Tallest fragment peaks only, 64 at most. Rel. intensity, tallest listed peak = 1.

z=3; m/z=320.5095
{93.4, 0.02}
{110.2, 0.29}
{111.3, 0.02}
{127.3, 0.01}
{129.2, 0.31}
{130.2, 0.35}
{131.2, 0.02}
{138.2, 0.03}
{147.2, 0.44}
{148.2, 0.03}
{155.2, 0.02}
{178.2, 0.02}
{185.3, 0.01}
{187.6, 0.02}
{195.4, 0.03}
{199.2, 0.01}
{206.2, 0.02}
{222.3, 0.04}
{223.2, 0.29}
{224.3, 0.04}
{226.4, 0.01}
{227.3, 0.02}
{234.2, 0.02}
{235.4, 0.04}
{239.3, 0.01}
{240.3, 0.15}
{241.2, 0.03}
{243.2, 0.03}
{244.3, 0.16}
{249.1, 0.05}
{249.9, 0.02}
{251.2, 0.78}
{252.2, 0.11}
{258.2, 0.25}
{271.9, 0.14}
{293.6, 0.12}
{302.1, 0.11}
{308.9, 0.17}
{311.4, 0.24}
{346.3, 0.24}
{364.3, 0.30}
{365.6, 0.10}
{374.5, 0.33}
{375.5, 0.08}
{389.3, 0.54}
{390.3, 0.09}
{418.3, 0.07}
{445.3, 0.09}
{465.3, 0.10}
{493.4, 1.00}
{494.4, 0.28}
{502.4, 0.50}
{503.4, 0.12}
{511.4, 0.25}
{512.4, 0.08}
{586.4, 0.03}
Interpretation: KSDSPALNK
Probability: 95%
Mods: none
Calculated monoisotopic mass: 958.5084 Da
Precursor error: -1.8 ppm
Matched intensity: 25%
Backbone bonds with an ion: 4 of 8
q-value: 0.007
Protein match: Small ribosomal subunit protein uS12 (rpsL, A6QEJ7)
Position in protein: 18-26
Neutral mass: 958.507 Da
Order taken from the database: K1-S4, L7-N8
Interpreted peaks: y1-H2O at 129.2, y1 at 147.2, y3++ at 187.6, y4++ at 223.2, y2-H2O at 243.2, b5++ at 258.2, y5++ at 271.9, b6++ at 293.6, y3 at 374.5, y3 isotope at 375.5, b4 at 418.3, y4 at 445.3, b6 at 586.4

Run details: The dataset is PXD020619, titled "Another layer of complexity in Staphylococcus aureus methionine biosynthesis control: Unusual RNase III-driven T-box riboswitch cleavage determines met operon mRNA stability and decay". The biological material was derived from Staphylococcus aureus subsp. aureus str. Newman. The sample: strain: Newman; material: cells; medium: chemically defined medium without methionine; treatment: methionine addition after methionine deprivation; dose: 10 mM methionine. The digestion used trypsin. Fragments were measured at unit resolution, so match them within 0.5 m/z.